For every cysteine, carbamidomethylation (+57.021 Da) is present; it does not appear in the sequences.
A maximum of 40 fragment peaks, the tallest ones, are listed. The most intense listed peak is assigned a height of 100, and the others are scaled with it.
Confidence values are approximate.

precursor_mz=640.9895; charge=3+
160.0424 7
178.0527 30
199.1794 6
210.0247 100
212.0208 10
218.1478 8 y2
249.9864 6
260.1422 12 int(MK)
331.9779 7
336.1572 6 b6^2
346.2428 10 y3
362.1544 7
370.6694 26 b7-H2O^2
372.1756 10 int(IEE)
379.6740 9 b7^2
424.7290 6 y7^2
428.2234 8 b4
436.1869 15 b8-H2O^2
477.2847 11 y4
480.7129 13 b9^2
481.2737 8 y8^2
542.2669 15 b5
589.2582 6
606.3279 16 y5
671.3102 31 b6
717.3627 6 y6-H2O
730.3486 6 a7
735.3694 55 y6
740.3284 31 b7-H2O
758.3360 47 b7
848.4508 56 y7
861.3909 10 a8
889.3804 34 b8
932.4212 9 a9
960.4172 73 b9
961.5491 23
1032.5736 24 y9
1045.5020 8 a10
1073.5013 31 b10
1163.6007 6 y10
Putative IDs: {"RGDVNESMALIEEMKAK": "99%"}
Molecular formula: C79H137N23O28S2; Precursor error: +1.1 ppm; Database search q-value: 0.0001

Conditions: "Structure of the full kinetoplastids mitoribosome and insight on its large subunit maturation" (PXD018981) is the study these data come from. Species in the dataset: Leishmania tarentolae and Trypanosoma cruzi cruzi. Digested with trypsin. Which instrument? Q Exactive.